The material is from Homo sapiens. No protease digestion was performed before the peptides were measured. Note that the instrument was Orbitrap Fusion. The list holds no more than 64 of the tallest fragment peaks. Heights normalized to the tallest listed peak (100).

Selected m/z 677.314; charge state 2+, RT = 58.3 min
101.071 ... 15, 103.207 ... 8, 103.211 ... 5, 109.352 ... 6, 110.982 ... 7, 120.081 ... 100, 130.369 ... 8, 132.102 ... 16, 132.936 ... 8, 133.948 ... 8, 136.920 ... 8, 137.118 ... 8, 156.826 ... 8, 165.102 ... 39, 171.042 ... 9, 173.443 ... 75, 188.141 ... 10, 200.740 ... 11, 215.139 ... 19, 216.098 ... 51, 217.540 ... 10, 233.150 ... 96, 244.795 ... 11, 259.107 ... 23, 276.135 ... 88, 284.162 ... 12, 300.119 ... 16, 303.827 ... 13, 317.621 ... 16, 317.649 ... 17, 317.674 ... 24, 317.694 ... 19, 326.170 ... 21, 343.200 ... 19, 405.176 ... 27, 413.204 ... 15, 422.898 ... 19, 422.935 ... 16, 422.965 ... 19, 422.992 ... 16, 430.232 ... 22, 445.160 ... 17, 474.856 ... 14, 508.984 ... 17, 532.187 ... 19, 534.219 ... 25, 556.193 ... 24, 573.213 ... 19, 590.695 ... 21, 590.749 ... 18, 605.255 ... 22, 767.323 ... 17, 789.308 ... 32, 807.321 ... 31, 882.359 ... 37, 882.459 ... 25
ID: FQEEADSVSQTL [0.99]
Modified residues: none
Bond coverage: 7 of 11
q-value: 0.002
Protein: Envoplakin (EVPL, Q92817)
Protein positions: 338-349
Protein's organism: Homo sapiens
Precursor neutral mass: 1352.613 Da
Residues the ladder does not order: F1-Q2, D6-S7, V8-Q10
Ions assigned: 132.102 y1 | 233.150 y2 | 276.135 b2 | 405.176 b3 | 534.219 b4 | 605.255 b5 | 807.321 b7 | 215.139 y2-H2O | 343.200 y3-H2O | 430.232 y4-H2O | 259.107 b2-NH3 | 789.308 b7-H2O | 216.098 int. SQ | 445.160 int. EEAD | 101.071 immonium Q | 120.081 immonium F